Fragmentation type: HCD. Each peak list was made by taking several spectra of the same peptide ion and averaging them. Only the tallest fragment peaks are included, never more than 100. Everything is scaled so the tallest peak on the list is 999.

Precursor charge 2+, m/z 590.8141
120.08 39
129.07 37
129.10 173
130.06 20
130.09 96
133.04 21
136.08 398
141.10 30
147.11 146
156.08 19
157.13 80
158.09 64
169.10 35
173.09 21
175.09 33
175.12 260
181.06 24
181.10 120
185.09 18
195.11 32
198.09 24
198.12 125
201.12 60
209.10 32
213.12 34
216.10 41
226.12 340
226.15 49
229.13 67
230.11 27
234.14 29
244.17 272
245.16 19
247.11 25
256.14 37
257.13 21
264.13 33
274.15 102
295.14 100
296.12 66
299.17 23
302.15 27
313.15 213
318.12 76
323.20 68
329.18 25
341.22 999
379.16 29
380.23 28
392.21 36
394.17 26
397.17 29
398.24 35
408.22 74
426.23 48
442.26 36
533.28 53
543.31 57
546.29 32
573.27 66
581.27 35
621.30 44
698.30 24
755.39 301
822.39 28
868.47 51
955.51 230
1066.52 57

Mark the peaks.
y1: 147.11
y2: 244.17
y3: 341.22
y4: 442.26
y7: 755.39
y9: 955.51
b2: 226.12
b3: 313.15
b4: 426.23
y1-H2O: 129.10
y1-NH3: 130.09
y2-H2O: 226.15
y3-H2O: 323.20
y10-H2O++: 533.28
b3-H2O: 295.14
b3-NH3: 296.12
b4-H2O: 408.22
b8-H2O: 822.39
a2: 198.12
a4: 398.24
int. PP: 195.11
int. QS-H2O: 198.09
int. SL: 201.12
int. QS: 216.10
int. QSL: 329.18
y2 isotope: 245.16

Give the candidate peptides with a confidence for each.
- PQSLPDTTPPK [99%]

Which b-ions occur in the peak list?
b2, b3 and b4.

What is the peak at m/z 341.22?
The peak at m/z 341.22 is assigned to y3, which represents the last 3 residues (PPK), charge 1+.

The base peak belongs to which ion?
At m/z 341.22 the ion is y3, which denotes the last 3 residues (PPK), charge 1+.